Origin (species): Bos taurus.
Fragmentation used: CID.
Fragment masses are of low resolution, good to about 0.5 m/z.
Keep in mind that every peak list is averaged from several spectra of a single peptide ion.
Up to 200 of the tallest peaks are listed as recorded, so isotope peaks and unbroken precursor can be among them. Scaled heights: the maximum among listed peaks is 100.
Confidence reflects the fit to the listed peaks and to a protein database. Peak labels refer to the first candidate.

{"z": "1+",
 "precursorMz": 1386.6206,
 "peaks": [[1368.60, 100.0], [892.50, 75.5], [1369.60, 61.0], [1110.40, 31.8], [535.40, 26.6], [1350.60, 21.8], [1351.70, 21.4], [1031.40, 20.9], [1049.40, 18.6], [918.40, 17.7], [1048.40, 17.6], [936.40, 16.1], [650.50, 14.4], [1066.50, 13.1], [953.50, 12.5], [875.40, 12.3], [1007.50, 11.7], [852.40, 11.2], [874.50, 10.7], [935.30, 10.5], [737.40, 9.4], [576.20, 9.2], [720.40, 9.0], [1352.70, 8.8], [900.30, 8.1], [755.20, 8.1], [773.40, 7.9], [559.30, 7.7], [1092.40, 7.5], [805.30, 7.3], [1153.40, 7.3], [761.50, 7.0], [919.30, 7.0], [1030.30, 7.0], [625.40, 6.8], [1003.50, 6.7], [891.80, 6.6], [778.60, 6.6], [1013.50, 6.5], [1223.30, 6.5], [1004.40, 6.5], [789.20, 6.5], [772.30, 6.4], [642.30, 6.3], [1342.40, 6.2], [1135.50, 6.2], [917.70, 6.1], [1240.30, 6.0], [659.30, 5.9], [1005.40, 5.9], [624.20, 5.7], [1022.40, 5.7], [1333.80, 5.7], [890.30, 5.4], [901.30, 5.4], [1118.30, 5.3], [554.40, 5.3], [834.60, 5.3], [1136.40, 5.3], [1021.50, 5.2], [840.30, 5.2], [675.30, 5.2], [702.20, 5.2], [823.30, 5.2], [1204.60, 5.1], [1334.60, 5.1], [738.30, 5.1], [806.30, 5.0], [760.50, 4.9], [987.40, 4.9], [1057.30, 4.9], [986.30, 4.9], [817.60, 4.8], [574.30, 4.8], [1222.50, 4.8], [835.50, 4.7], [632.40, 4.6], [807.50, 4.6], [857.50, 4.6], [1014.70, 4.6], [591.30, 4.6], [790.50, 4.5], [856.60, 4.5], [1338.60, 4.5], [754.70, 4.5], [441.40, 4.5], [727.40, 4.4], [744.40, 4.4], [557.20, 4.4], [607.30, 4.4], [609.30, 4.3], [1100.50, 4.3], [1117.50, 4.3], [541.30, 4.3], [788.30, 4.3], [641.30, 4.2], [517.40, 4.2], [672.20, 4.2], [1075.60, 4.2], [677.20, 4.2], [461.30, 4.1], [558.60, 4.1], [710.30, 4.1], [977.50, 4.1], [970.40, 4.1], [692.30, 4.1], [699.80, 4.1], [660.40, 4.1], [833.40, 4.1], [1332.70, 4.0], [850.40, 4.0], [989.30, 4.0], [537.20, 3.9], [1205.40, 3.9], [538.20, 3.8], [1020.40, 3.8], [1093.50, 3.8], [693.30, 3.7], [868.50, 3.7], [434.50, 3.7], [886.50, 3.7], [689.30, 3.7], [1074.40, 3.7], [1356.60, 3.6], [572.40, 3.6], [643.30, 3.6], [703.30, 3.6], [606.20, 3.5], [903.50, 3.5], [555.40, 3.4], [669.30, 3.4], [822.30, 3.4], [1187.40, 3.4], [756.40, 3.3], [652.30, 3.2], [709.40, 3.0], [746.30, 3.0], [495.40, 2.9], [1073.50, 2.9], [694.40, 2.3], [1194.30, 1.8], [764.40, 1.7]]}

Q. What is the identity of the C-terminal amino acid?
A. That is lysine (K).

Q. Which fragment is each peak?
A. [(535.40, "y5"), (650.50, "y6"), (737.40, "b6"), (738.30, "b6 M+1"), (852.40, "b7"), (874.50, "y8-H2O"), (892.50, "y8"), (935.30, "b8-H2O"), (953.50, "b8"), (1007.50, "y9"), (1048.40, "b9-H2O"), (1066.50, "b9"), (1110.40, "y10"), (1368.60, "p-H2O")]

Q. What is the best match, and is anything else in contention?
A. YICDNQDTISSK [confident, 99%]

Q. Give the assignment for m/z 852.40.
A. The ion observed at m/z 852.40 is b7. It represents the first 7 residues (YICDNQD), charge 1+.

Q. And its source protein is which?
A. Albumin (ALB, P02769), residues 286 to 297.